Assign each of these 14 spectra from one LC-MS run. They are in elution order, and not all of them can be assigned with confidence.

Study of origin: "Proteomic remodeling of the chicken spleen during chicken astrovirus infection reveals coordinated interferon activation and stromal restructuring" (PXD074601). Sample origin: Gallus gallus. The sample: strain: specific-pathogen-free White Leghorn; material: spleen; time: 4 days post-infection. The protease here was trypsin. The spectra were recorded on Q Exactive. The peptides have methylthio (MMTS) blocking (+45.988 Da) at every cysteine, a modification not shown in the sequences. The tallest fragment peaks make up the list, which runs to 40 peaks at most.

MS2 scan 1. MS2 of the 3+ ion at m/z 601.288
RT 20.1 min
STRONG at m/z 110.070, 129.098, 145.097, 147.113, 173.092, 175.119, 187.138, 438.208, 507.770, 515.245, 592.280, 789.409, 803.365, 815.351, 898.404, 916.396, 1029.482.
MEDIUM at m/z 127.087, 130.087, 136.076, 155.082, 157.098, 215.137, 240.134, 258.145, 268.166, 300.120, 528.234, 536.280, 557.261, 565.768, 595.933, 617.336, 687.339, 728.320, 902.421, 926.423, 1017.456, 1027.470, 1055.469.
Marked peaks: 157.098 [b2], 175.119 [y1], 557.261 [b6], 1027.470 [b10]
ID: VGVDADQENVGVPESER as its M+2 isotope 45%
Precursor neutral mass: 1800.842 Da (M+2 peak)

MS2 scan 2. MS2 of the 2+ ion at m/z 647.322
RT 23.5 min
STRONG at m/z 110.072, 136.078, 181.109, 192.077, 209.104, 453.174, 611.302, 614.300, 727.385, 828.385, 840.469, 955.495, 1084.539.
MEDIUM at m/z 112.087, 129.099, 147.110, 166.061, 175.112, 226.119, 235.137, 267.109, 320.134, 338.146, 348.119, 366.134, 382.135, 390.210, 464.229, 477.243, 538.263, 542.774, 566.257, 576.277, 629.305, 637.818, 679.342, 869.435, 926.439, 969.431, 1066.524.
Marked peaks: 110.072 [H immonium], 112.087 [R-NH3 immonium], 181.109 [a2], 209.104 [b2], 267.109 [int(HE)], 320.134 [b3-H2O], 338.146 [b3], 382.135 [int(HED)], 390.210 [y4], 453.174 [b4], 477.243 [y5], 538.263 [a5], 542.774 [y10^2], 566.257 [b5], 611.302 [y11^2], 614.300 [y6], 637.818 [p-H2O^2], 679.342 [b6], 727.385 [y7], 840.469 [y8], 955.495 [y9], 1066.524 [y10-H2O], 1084.539 [y10]
ID: AHEDIIHSSGAR as its M+1 isotope 99%
Elemental formula: C53H85N19O19 | Precursor neutral mass: 1292.629 Da (M+1 peak)

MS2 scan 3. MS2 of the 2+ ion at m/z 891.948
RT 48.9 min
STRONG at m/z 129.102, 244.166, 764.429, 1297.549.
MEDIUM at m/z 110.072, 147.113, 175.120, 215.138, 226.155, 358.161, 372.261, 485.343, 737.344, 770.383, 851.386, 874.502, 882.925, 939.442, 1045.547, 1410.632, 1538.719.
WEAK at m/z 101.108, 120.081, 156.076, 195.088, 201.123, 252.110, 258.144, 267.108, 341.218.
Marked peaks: 101.108 [K immonium], 110.072 [H immonium], 129.102 [y1-H2O], 147.113 [y1], 215.138 [a2], 226.155 [y2-H2O], 244.166 [y2], 252.110 [int(HN)], 267.108 [int(EH)], 358.161 [b3], 372.261 [y3], 485.343 [y4], 737.344 [b6], 770.383 [y13^2], 851.386 [b7], 882.925 [p-NH3^2], 1045.547 [y9], 1297.549 [b11], 1410.632 [b12], 1538.719 [b13]
ID: IEDLEHNTTEDLKPK as its M+1 isotope 99%
Elemental formula: C76H124N20O29 | Source protein: LRR binding FLII interacting protein 1 (LRRFIP1, A0A8V0YDF0) | Protein's organism: Gallus gallus | Precursor neutral mass: 1781.881 Da (M+1 peak)

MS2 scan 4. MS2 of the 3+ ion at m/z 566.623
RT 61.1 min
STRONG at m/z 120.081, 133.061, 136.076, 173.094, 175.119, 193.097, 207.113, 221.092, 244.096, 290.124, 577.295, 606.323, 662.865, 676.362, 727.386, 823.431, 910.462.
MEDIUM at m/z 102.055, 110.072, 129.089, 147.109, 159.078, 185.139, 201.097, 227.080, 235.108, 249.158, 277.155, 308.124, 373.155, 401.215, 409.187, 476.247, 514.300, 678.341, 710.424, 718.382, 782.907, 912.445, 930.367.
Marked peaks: 102.055 [E immonium], 175.119 [y1], 244.096 [b2], 401.215 [y3], 514.300 [y4], 606.323 [y10^2], 662.865 [y11^2], 710.424 [y6], 718.382 [y12-H2O^2], 727.386 [y12^2], 782.907 [y13-NH3^2]
ID: DQELSEREPVLPER as its M+1 isotope 99%
Elemental formula: C71H117N21O27 | Source protein: NADH dehydrogenase [ubiquinone] 1 beta subcomplex subunit 6 (NDUFB6, E1BT94) | Protein's organism: Gallus gallus | Precursor neutral mass: 1696.847 Da (M+1 peak)

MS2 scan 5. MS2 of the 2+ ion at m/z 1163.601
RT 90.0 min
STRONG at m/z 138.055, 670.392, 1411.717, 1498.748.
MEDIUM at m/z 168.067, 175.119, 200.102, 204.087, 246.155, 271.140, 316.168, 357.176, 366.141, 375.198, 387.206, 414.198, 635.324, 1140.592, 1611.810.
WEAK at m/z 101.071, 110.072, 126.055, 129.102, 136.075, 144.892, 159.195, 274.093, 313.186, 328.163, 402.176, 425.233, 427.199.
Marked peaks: 101.071 [Q immonium], 175.119 [y1], 200.102 [int(AQ)], 246.155 [y2], 271.140 [int(AAQ)], 313.186 [int(AQL)], 316.168 [b3], 328.163 [int(QAQ)], 375.198 [y3], 387.206 [b4], 414.198 [int(PSSAA)], 670.392 [y6], 1140.592 [y12], 1411.717 [y15], 1498.748 [y16]
ID: LMAAQAQLSPSSAAGAAEPVVEAR as its M+1 isotope 90%
Elemental formula: C98H165N29O34S | Source protein: Mitochondrial glutamate carrier 1 (SLC25A22, A0A8V0ZTQ5) | Protein's organism: Gallus gallus | Precursor neutral mass: 2325.187 Da (M+1 peak)

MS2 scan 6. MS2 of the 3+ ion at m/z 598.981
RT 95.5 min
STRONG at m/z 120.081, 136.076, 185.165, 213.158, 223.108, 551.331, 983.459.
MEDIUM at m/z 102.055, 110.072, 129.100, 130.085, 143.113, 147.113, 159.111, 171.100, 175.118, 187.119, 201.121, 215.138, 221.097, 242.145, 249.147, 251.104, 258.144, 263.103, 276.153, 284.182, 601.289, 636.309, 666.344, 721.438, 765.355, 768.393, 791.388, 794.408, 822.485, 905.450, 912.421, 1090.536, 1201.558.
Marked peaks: 102.055 [E immonium], 110.072 [H immonium], 120.081 [F immonium], 130.085 [y1-NH3], 136.076 [Y immonium], 147.113 [y1], 185.165 [a2], 213.158 [b2], 215.138 [int(TL)], 223.108 [int(SY-CO)], 251.104 [int(SY)], 258.144 [y2-H2O], 276.153 [y2], 601.289 [y10-NH3^2], 666.344 [y11^2], 768.393 [y6], 791.388 [y13^2], 905.450 [y7], 1090.536 [y9], 1201.558 [y10-NH3]
ID: IVSYLQGQHTLFMEK as its M+1 isotope 99%
Elemental formula: C82H128N20O23S | Source protein: Phosphopantothenate--cysteine ligase (PPCS, A0A3Q2UEL1) | Protein's organism: Gallus gallus | Precursor neutral mass: 1793.921 Da (M+1 peak)

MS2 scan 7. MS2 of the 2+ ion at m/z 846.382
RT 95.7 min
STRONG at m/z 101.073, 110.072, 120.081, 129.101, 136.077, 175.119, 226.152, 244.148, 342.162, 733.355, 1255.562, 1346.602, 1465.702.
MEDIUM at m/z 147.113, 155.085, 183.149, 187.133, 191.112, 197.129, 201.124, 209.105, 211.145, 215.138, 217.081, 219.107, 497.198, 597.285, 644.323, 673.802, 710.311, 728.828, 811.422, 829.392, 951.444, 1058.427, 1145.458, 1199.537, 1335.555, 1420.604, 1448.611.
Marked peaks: 129.101 [y1-H2O], 136.077 [Y immonium], 147.113 [y1], 197.129 [b2-H2O], 215.138 [b2], 1058.427 [y8], 1145.458 [y9]
ID: LTLSMSPEEDYYDK as its M+1 isotope 80%
Precursor neutral mass: 1690.749 Da (M+1 peak)

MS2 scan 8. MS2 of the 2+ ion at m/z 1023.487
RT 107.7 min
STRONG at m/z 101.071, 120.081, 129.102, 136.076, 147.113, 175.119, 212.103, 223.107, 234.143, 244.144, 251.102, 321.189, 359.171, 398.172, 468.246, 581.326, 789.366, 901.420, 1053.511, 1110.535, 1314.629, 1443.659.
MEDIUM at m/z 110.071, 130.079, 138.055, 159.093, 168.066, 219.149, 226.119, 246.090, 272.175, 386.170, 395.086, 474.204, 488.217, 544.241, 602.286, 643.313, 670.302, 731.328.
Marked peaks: 101.071 [Q immonium], 120.081 [F immonium], 129.102 [y1-H2O], 147.113 [y1], 212.103 [int(PN)], 226.119 [b2-H2O], 234.143 [y2], 359.171 [int(PNF)], 468.246 [y4], 581.326 [y5], 602.286 [b5], 731.328 [b6], 789.366 [b15^2], 901.420 [y17^2], 1110.535 [y11], 1314.629 [y13], 1443.659 [y14]
ID: KDPNFEGFSGAGEQLFSSK as its M+1 isotope 90%
Elemental formula: C91H133N23O31 | Source protein: E3 SUMO-protein ligase RanBP2 (LOC776067, A0A8V0YKW9) | Protein's organism: Gallus gallus | Precursor neutral mass: 2044.959 Da (M+1 peak)

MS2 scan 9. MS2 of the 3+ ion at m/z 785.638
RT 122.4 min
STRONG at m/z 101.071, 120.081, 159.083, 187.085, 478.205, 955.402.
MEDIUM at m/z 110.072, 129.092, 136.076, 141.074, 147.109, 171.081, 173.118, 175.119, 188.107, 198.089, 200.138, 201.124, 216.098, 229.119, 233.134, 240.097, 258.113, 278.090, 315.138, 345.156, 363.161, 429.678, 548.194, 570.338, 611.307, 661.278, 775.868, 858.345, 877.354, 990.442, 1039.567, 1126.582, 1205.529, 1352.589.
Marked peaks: 101.071 [Q immonium], 110.072 [H immonium], 136.076 [Y immonium], 175.119 [y1], 429.678 [y6^2], 478.205 [y7^2], 858.345 [y6], 955.402 [y7]
ID: GEQCVDIDECTLPPYCHHR as its M+2 isotope 60%
Precursor neutral mass: 2353.892 Da (M+2 peak)

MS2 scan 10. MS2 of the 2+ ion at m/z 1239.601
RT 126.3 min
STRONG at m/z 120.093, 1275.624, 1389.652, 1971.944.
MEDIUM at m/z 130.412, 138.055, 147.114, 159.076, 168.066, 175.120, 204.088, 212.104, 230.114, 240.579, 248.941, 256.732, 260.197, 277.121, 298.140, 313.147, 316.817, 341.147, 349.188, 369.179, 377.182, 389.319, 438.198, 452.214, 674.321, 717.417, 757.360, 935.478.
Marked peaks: 147.114 [y1], 159.076 [b2], 212.104 [b3-H2O], 230.114 [b3], 260.197 [y2], 298.140 [int(EPA)], 341.147 [int(PQD)], 349.188 [a4], 369.179 [int(PAEA)], 377.182 [b4], 674.321 [b7], 717.417 [y7], 935.478 [y9], 1275.624 [y12], 1389.652 [y13], 1971.944 [y19]
ID: TGAFEPAEATINPQDMSGSLAELK as its M+1 isotope 90%
Elemental formula: C106H169N27O39S | Source protein: Notchless protein homolog 1 (NLE1, A0A8V1AF68) | Protein's organism: Gallus gallus | Precursor neutral mass: 2477.187 Da (M+1 peak)

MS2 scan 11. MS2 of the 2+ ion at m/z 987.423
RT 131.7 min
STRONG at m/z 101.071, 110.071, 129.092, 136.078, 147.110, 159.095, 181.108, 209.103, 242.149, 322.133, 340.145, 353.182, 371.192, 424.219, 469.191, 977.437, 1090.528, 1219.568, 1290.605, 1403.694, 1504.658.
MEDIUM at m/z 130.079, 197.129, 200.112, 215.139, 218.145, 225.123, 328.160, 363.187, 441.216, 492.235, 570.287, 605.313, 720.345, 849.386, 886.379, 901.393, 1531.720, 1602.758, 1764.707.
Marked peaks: 101.071 [Q immonium], 110.071 [H immonium], 136.078 [Y immonium], 147.110 [y1], 181.108 [a2], 209.103 [b2], 322.133 [b3-H2O], 340.145 [b3], 469.191 [b4], 886.379 [y7], 901.393 [b8], 1504.658 [y12]
ID: HAMEPYTAWCQDLYAK as its M+1 isotope 90%
Elemental formula: C88H125N21O25S3 | Source protein: MICOS complex subunit (APOO, A0A8V0XI49) | Protein's organism: Gallus gallus | Precursor neutral mass: 1972.831 Da (M+1 peak)

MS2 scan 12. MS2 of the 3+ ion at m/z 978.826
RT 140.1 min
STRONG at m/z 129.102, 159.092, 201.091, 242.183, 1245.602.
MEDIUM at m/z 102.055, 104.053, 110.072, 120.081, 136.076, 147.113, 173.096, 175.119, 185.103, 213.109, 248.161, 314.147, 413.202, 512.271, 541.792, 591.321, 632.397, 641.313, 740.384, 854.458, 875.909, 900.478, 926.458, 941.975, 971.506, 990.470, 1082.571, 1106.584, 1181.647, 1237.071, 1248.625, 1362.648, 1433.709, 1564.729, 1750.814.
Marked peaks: 102.055 [E immonium], 104.053 [M immonium], 110.072 [H immonium], 129.102 [y1-H2O], 136.076 [Y immonium], 147.113 [y1], 159.092 [W immonium], 201.091 [b2], 248.161 [y2], 413.202 [int(PDTV)], 512.271 [int(PDTVV)], 541.792 [b10^2], 591.321 [b11^2], 641.313 [int(PDTVVE)], 854.458 [b8], 875.909 [y15^2], 900.478 [y8], 971.506 [y9], 1082.571 [b10], 1181.647 [b11], 1237.071 [y22-NH3^2], 1245.602 [y22^2], 1248.625 [y11], 1362.648 [y12], 1433.709 [y13], 1564.729 [y14], 1750.814 [y15]
ID: AELKPDTVVEVWMANNYAHELSSVTK as its M+3 isotope 99%
Elemental formula: C130H203N33O42S | Source protein: Beta-hexosaminidase (HEXB, F1NTQ2) | Protein's organism: Gallus gallus | Precursor neutral mass: 2933.456 Da (M+3 peak)

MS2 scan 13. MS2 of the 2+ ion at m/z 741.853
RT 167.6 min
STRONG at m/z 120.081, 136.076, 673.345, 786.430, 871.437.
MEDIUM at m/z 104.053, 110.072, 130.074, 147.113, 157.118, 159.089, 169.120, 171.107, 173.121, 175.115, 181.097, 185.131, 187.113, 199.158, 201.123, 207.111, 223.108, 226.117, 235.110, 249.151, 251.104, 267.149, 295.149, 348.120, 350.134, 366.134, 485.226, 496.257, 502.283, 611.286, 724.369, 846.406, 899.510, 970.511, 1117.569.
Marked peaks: 104.053 [M immonium], 120.081 [F immonium], 136.076 [Y immonium], 147.113 [y1], 223.108 [a2], 251.104 [b2], 348.120 [b3-H2O], 350.134 [int(SDF)], 366.134 [b3], 496.257 [y4], 611.286 [y5], 724.369 [y6], 871.437 [y7], 970.511 [y8], 1117.569 [y9]
ID: YSDFVFLDAMFK 99%
Elemental formula: C72H99N13O19S | Precursor neutral mass: 1481.691 Da

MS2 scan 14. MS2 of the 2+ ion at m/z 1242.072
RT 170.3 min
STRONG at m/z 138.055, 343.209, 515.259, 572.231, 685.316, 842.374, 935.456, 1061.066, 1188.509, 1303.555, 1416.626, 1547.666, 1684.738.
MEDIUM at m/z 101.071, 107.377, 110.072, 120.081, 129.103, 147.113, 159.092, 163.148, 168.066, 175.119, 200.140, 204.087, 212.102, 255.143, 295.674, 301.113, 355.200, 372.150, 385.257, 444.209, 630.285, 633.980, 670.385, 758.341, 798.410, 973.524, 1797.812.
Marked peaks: 101.071 [Q immonium], 110.072 [H immonium], 175.119 [y1], 255.143 [y2-NH3], 301.113 [b3], 343.209 [y3], 372.150 [b4], 515.259 [y5], 572.231 [b6], 630.285 [y6], 685.316 [b7], 758.341 [y7], 798.410 [b8], 935.456 [b9], 1188.509 [y11], 1303.555 [y12], 1416.626 [y13], 1547.666 [y14], 1684.738 [y15], 1797.812 [y16]
ID: DGQAAELIHMIDAMVEQN[+0.9840]GDAPR as its M+1 isotope 85%
Elemental formula: C102H164N30O38S2 | Source protein: GTPase IMAP family member 8 (GIMAP8, A0A8V1ADB3) | Protein's organism: Gallus gallus | Precursor neutral mass: 2482.129 Da (M+1 peak)